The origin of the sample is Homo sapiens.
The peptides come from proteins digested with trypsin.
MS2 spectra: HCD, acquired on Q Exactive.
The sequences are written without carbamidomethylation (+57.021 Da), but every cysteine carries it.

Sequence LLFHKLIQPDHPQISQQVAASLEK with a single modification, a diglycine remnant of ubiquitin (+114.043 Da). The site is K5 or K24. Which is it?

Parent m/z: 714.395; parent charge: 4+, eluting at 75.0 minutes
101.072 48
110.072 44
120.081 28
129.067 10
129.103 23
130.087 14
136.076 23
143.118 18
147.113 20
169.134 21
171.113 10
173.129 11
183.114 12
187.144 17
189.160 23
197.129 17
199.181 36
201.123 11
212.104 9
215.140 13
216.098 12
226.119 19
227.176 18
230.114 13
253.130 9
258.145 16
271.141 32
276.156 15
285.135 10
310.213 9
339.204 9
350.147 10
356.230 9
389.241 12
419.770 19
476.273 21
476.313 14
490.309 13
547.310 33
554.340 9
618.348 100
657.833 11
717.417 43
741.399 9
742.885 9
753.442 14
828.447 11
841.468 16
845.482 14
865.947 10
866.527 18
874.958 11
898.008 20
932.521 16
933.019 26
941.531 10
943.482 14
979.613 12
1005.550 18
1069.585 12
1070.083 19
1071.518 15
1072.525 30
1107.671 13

Localization to K5 is in line with y5 at 547.310, y6 at 618.348 and y7 at 717.417; localization to K24 is not. The modification resides on K5; written in full, LLFHK(gg)LIQPDHPQISQQVAASLEK.

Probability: 0.99
Peaks accounted for: y6 (618.348) | imm. Q (101.072) | imm. H (110.072) | y7 (717.417) | a2 (199.181) | y5 (547.310) | imm. F (120.081) | b15-H2O++ isotope (933.019) | y1-H2O (129.103) | y4 (476.273) | y1 (147.113) | b14++ (898.008) | b17++ isotope (1070.083) | int(QP) (226.119) | b6 (866.527) | b16++ (1005.550) | b2 (227.176) | int(VA-CO) (143.118) | b13++ (841.468) | y2-H2O (258.145) | b15-H2O++ (932.521) | y2 (276.156) | y8 (845.482) | b5 (753.442) | y1-NH3 (130.087) | int(AAS) (230.114) | b7++ (490.309) | b8 (1107.671) | int(IS-H2O) (183.114) | b17++ (1069.585) | int(SQ) (216.098) | y3 (389.241) | b7 (979.613) | int(IS) (201.123) | int(IS-CO) (173.129) | y8-NH3 (828.447) | int(VA) (171.113) | int(PDH) (350.147) | int(FH) (285.135) | y16-NH3++ (865.947) | b15++ (941.531) | b3-H2O (356.230) | int(IQP) (339.204) | int(AAS-H2O) (212.104) | b8++ (554.340)